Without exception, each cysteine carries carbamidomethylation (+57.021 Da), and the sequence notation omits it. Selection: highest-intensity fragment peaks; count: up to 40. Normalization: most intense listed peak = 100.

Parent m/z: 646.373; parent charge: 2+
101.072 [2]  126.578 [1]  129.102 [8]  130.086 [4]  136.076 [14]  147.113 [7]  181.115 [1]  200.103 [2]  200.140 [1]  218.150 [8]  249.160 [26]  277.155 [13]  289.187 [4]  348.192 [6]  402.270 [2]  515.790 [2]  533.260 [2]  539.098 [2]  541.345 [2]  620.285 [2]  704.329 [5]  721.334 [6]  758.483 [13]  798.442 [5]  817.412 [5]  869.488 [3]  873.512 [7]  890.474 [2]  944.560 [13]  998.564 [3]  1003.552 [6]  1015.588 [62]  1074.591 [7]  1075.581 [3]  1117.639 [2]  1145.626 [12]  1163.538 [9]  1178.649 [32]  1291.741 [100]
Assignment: LYAADSRLIAAK
How sure: almost certain
Mods: none | Share of listed intensity explained: 87% | Backbone bonds with an ion: 9 of 11 | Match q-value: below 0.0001 | Order taken from the database: S6-L8
Fragment ions:
147.113  y1
218.150  y2
289.187  y3
402.270  y4
758.483  y7
873.512  y8
944.560  y9
1015.588  y10
1178.649  y11
277.155  b2
348.192  b3
890.474  b8
1003.552  b9
1074.591  b10
1145.626  b11
129.102  y1-H2O
130.086  y1-NH3
200.140  y2-H2O
998.564  y10-NH3
249.160  a2
1117.639  a11
1291.741  prec
136.076  imm. Y
Apparently also in the isolation window: KLMDDTIAQAQTSGEAEK/3 at m/z 645.98, with y5 533.260, y6 620.285, b6 704.329, y7 721.334, b7 817.412

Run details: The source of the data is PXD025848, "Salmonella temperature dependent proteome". Species: Salmonella enterica subsp. enterica serovar Typhimurium str. 14028S. Conditions of this sample: strain: 14028s (NCTC 12023); genotype: wild type; material: whole cell lysate; treatment: growth temperature 20 °C; medium: LB medium. The enzyme used for digestion was trypsin. Source instrument: Q Exactive.